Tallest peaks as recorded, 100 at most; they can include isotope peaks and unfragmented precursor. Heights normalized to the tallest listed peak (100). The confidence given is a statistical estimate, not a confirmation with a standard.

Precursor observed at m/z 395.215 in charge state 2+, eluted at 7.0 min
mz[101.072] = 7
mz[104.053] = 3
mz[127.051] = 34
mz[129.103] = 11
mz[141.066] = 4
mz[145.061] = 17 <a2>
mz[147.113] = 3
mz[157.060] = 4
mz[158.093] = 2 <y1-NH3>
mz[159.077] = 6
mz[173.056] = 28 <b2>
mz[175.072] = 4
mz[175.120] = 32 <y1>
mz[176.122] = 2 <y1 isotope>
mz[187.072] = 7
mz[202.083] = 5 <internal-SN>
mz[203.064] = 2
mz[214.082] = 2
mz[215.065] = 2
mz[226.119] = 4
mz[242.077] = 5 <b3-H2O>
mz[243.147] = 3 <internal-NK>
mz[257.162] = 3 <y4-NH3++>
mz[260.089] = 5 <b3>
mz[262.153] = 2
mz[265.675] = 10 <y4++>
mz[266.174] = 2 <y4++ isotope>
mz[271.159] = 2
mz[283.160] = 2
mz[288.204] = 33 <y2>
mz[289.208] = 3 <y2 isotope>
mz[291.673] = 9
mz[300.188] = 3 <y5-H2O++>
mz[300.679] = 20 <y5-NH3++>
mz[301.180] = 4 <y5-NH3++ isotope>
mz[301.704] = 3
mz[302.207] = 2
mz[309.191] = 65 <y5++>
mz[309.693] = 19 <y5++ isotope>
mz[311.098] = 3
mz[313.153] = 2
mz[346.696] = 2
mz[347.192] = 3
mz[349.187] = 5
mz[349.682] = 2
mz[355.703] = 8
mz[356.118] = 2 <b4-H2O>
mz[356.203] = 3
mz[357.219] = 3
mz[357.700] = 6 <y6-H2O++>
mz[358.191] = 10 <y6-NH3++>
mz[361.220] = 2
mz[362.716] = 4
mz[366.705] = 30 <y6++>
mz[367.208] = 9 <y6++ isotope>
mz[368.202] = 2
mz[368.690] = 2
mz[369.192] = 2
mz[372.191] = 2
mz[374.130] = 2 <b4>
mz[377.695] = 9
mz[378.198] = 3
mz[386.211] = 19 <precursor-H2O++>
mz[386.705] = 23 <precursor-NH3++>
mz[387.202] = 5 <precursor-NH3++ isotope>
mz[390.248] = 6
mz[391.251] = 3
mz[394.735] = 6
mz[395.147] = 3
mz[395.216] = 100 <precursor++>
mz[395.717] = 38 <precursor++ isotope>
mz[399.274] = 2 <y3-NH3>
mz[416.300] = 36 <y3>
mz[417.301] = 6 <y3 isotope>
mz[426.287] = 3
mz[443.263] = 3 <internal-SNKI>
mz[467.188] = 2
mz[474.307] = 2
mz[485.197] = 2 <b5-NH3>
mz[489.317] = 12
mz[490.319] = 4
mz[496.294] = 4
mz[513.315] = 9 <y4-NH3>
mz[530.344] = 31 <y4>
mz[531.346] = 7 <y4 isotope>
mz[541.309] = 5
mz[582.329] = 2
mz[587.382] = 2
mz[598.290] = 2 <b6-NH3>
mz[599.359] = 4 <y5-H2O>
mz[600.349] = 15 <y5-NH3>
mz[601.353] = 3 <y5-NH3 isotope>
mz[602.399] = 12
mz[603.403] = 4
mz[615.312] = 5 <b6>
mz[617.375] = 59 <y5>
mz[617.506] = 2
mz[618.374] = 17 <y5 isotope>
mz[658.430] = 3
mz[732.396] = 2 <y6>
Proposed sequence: GDSNKIR (99%)
PTMs: none; Formula: C31H56N12O12; Calculated mass: 788.4141 Da; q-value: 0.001; Precursor neutral mass: 788.415 Da; Specificity: one end was not made by the enzyme; Order not shown by the fragments: none

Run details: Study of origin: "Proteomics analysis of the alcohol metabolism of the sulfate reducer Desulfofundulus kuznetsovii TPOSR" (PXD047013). The sample was obtained from Desulfofundulus sp. TPOSR. Conditions of this sample: strain: TPOSR (DSM 110707); genome: GCF_011393055.1; material: cells; treatment: lactate (20 mM) as electron donor; time: mid-exponential phase. For digestion, trypsin was used. Acquired on Orbitrap Exploris 480 with HCD.